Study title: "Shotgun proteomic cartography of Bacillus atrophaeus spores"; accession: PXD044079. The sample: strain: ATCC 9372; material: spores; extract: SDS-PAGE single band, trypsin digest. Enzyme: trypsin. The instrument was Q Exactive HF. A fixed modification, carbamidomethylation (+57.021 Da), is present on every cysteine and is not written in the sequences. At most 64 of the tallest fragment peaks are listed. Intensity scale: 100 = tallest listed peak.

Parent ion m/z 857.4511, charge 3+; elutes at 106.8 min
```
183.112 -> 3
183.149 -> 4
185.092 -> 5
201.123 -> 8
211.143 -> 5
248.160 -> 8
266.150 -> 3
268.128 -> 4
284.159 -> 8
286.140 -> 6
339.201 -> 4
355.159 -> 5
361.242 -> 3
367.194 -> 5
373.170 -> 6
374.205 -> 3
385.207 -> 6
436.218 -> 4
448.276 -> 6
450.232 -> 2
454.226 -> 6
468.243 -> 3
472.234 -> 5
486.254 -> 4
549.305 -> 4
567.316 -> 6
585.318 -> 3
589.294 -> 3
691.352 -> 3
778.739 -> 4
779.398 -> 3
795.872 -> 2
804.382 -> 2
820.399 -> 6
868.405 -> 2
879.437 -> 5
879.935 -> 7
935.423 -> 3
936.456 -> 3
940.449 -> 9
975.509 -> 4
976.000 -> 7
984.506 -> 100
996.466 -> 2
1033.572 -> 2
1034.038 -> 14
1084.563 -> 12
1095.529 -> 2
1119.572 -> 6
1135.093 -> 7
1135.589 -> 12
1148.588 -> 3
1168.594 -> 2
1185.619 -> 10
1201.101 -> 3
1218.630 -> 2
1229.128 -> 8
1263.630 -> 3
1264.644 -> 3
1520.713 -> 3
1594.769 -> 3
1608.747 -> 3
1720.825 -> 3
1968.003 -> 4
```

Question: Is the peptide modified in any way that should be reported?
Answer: No, none.

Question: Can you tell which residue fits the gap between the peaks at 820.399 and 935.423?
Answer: That is a gap of 115.024, so it matches aspartate (D) (residue mass 115.027).

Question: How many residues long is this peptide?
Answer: 22 amino acid residues.

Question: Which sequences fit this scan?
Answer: {"ISTTTVPIYYLNRIDENESLTK": "secure, 99%"}

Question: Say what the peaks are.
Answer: b2-H2O 183.112, int. PI-CO 183.149, b2 201.123, int. PI 211.143, y2 248.160, b3-H2O 284.159, y3 361.242, int. PIY 374.205, b4-H2O 385.207, y4 448.276, b5-H2O 486.254, b6-H2O 585.318, y7 820.399, y14 2+ 879.437, y14 2+ isotope 879.935, y8 935.423, y16-NH3 2+ 976.000, y16 2+ 984.506, y17 2+ 1034.038, y18 2+ 1084.563, y19 2+ 1135.093, y19 2+ isotope 1135.589, y20 2+ 1185.619, y21 2+ 1229.128, y16 1968.003

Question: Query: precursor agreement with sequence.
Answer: The m/z should be 857.4498 in theory, so the error is +1.5 ppm.

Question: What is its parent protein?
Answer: Glycosyltransferase (BATR1942_14760, A0ABM5M178), residues 230 to 251.